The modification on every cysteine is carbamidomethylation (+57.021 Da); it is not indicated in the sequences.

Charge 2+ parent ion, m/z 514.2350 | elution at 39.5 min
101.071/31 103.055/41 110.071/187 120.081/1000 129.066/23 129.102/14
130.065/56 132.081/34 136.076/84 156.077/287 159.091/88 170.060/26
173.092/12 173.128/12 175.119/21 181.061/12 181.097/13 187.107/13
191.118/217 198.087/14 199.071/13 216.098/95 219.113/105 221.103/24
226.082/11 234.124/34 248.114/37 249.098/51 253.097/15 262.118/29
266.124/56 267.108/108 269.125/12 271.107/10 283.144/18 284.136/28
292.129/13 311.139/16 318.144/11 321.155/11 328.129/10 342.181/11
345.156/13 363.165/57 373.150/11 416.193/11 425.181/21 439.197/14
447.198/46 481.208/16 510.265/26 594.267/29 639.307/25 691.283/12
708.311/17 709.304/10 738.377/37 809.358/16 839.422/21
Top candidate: FATNFYQH [0.99]
Precursor error: -0.5 ppm; Intensity explained: 78%; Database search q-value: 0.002; Source protein: Antithrombin-III (Serpinc1, P32261); Species: Mus musculus; Specificity: one end was not made by the enzyme
Peak identities:
- 101.071: Imm-Q
- 110.071: Imm-H
- 120.081: Imm-F
- 136.076: Imm-Y
- 156.077: y(1)
- 173.092: internal AT
- 191.118: a(2)
- 198.087: internal TN-H2O
- 216.098: internal TN
- 219.113: b(2)
- 234.124: internal NF-CO
- 262.118: internal NF
- 266.124: y(2)-H2O
- 267.108: y(2)-NH3
- 283.144: internal FY-CO
- 284.136: y(2)
- 292.129: internal YQ
- 311.139: internal FY
- 345.156: internal TNF-H2O
- 363.165: internal TNF
- 416.193: b(4)-H2O
- 425.181: internal NFY
- 439.197: internal FYQ
- 447.198: y(3)
- 594.267: y(4)
- 691.283: y(5)-NH3
- 708.311: y(5)
- 809.358: y(6)

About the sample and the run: Source species: Mus musculus. Sample conditions: strain: CD1; material: plasma; extract: heparin-bound fraction; health: normal pancreas. Peptides were produced with trypsin as the protease. The mass spectrometer was Q Exactive.